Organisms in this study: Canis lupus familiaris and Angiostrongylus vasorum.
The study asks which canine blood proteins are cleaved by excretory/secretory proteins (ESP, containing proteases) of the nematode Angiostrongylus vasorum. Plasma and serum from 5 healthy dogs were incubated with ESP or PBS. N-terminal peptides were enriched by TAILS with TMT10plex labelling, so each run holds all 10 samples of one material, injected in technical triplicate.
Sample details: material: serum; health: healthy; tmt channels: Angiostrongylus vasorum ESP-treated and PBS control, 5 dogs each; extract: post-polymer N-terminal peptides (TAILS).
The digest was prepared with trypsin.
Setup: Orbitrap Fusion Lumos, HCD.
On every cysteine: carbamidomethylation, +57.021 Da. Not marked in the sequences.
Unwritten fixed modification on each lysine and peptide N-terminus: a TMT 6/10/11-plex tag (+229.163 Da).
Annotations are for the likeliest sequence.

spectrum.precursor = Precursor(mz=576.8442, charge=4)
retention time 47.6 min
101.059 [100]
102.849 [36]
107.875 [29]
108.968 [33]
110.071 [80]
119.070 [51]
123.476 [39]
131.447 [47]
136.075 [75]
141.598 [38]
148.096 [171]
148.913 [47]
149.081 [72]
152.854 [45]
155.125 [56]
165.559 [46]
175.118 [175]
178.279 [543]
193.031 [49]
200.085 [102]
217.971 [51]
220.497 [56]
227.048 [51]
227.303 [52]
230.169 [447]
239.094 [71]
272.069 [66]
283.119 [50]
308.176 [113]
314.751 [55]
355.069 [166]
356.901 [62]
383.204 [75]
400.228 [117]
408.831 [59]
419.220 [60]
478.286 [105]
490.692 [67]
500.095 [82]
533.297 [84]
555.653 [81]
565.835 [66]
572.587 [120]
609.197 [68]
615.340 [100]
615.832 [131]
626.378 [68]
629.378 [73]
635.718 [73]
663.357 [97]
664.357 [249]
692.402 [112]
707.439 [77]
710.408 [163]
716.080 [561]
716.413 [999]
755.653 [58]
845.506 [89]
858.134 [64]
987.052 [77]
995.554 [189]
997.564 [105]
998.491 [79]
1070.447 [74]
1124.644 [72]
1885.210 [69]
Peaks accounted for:
175.118,y1 +R
400.228,y3 +PQ
707.439,y8^2+
845.506,y10^2+ +YL
478.286,b2 +TF
615.340,b3 +H
308.176,b3^2+
710.408,b8^2+
635.718,b10^3+ +QK
383.204,y3-NH3
572.587,precursor-NH3^4+
110.071,H immonium
136.075,Y immonium
230.169,intact tag
Assignment: TFHYLKNGQKPQR - almost certain, 99%
PTMs: only the fixed ones | Calculated mass: 2303.3471 Da | Mass error: +0.3 ppm | Cleavages seen: 6 of 12 | Protein: Complement factor H (CFH, A0A8C0S2A6) | Termini: one end was not made by the enzyme